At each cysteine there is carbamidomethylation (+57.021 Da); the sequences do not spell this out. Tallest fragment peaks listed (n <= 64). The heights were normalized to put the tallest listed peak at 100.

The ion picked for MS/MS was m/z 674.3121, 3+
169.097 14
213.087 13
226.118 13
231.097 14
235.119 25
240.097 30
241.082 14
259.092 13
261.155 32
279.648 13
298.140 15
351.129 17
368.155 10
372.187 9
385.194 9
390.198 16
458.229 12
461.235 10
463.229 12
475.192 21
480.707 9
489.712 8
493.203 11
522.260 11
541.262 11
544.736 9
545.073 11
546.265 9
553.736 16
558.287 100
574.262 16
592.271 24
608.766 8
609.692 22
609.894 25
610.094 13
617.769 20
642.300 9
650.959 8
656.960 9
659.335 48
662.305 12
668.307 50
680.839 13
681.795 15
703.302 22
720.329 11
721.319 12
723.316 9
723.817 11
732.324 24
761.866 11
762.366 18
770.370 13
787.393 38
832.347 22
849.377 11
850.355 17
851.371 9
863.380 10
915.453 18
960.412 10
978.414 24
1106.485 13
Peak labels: 169.097 (int(PA)) | 231.097 (a2) | 235.119 (int(PH)) | 241.082 (b2-H2O) | 259.092 (b2) | 261.155 (y2) | 279.648 (y5²⁺) | 298.140 (int(PAE)) | 372.187 (y3-H2O) | 385.194 (y7-H2O²⁺) | 390.198 (y3) | 458.229 (y8²⁺) | 461.235 (y4) | 463.229 (int(EPHV)) | 475.192 (b4-H2O) | 480.707 (b8-H2O²⁺) | 489.712 (b8²⁺) | 493.203 (b4) | 522.260 (y9²⁺) | 541.262 (y5-NH3) | 544.736 (b9-H2O²⁺) | 553.736 (b9²⁺) | 558.287 (y5) | 574.262 (b5-H2O) | 592.271 (b5) | 608.766 (b10-H2O²⁺) | 617.769 (b10²⁺) | 659.335 (y6) | 668.307 (precursor-H2O³⁺) | 681.795 (b11²⁺) | 703.302 (b6-H2O) | 720.329 (int(PHVEEQ)) | 721.319 (b6) | 723.316 (b12-H2O²⁺) | 723.817 (b12-H2O²⁺ isotope) | 732.324 (b12²⁺) | 770.370 (y7-NH3) | 787.393 (y7) | 832.347 (b7-H2O) | 850.355 (b7) | 915.453 (y8) | 960.412 (b8-H2O) | 978.414 (b8)
Candidates: {"EEPHVEEQQQQTPAENK": "99%"}
PTMs: none
Elemental formula: C83H129N25O34
Theoretical neutral mass: 2019.9134 Da
Precursor mass error: +0.5 ppm
Backbone bonds with an ion: 13 of 16
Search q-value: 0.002
Neutral mass: 2019.914 Da
Termini: one end was not made by the enzyme
Order not shown by the fragments: P3-H4, N16-K17

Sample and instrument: Enzyme: trypsin. Fragmentation technique: HCD.